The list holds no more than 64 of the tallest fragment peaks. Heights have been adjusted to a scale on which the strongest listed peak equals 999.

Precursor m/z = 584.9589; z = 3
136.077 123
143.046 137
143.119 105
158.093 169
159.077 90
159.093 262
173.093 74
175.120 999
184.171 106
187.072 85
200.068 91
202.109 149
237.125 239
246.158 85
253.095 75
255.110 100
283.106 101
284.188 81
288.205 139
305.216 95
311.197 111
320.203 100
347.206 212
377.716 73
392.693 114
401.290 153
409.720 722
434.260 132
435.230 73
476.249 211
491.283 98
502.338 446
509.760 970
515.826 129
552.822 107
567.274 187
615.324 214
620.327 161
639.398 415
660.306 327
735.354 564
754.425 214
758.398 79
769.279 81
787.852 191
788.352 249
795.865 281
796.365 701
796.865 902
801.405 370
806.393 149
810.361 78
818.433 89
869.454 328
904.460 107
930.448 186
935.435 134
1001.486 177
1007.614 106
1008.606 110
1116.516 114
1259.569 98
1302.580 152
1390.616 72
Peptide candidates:
1. [TMTpro]-EGEDAEWRETAR 0.99
Modifications: a TMTpro tag on the N-terminus; Elemental formula: C67[13C]7H114N20[15N]2O27; Mass error: +8.5 ppm; Share of listed intensity explained: 51%; Cleavages seen: 10 of 11; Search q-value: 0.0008; From protein: Sodium-driven chloride bicarbonate exchanger (Slc4a10, Q5DTL9); Protein positions: 128-139; Taxon: Mus musculus; Observed mass: 1751.855 Da
Marked peaks:
136.077 123 ?
143.046 137 ?
143.119 105 ?
158.093 169 y1-NH3
159.077 90 int GE-CO
159.093 262 imm W
173.093 74 int TA
175.120 999 y1
184.171 106 ?
187.072 85 int GE
200.068 91 ?
202.109 149 ?
237.125 239 ?
246.158 85 y2
253.095 75 ?
255.110 100 ?
283.106 101 ?
284.188 81 ?
288.205 139 ?
305.216 95 cleaved tag
311.197 111 ?
320.203 100 ?
347.206 212 y3
377.716 73 ?
392.693 114 ?
401.290 153 ?
409.720 722 y6²⁺
434.260 132 b1
435.230 73 ?
476.249 211 y4
491.283 98 b2
502.338 446 ?
509.760 970 y8²⁺
515.826 129 ?
552.822 107 ?
567.274 187 y9²⁺
615.324 214 y5-NH3
620.327 161 b3
639.398 415 ?
660.306 327 y11²⁺
735.354 564 b4
754.425 214 ?
758.398 79 ?
769.279 81 ?
787.852 191 ?
788.352 249 ?
795.865 281 ?
796.365 701 ?
796.865 902 ?
801.405 370 y6-NH3
806.393 149 b5
810.361 78 ?
818.433 89 y6
869.454 328 ?
904.460 107 ?
930.448 186 y7-NH3
935.435 134 b6
1001.486 177 y8-NH3
1007.614 106 ?
1008.606 110 ?
1116.516 114 y9-NH3
1259.569 98 ?
1302.580 152 y11-NH3
1390.616 72 ?

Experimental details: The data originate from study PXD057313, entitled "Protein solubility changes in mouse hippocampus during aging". The sample is from Mus musculus. Hippocampal tissue fractions run on short gels, in-gel trypsin digestion, TMT18-plex labelling, pooled, basic pH RP fractionation, nano C18 90 min gradient LC-MS/MS on Orbitrap Exploris 480, data-dependent HCD. The sample: run type: fraction series; material: hippocampus; fraction: 9. enzyme=trypsin. The fragmentation method was HCD, and the measurements were made on Orbitrap Exploris 480.